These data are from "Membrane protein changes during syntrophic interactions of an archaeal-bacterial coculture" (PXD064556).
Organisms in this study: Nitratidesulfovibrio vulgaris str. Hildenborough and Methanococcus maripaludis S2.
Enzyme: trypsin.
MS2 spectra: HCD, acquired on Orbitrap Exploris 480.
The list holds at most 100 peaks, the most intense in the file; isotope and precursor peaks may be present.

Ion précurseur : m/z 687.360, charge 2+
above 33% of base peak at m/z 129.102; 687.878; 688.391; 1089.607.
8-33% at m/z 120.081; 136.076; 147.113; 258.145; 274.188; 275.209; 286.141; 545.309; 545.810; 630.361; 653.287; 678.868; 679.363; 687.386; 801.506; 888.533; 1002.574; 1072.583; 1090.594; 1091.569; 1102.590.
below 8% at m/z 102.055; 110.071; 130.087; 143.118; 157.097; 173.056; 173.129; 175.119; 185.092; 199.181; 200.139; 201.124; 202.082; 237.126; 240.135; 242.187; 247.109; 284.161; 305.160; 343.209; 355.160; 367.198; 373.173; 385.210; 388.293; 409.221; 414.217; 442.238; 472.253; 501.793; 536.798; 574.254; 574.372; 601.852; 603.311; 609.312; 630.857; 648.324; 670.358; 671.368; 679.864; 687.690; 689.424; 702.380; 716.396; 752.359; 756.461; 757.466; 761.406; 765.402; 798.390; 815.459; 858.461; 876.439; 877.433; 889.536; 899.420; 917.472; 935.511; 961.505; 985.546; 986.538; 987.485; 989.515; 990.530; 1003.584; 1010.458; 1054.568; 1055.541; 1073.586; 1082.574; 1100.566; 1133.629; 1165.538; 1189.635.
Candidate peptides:
1) SPVTIDIDESIGK (highly likely)
Molecular formula: C59H100N14O23
Intensity explained: 13%
Backbone bonds with an ion: 7 of 12
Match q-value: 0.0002
From protein: CBS domain-containing protein (MMP1016, Q6LYH5)
Position in protein: 134-146
Protein's organism: Methanococcus maripaludis
Neutral mass: 1372.705 Da
Fragment ions: imm. E = 102.055 | y1-H2O = 129.102 | y1-NH3 = 130.087 | y1 = 147.113 | a2 = 157.097 | b2 = 185.092 | b3 = 284.161 | b4-H2O = 367.198 | b4 = 385.210 | y6 = 648.324 | y7 = 761.406 | y8 = 876.439 | y9 = 989.515 | y11 = 1189.635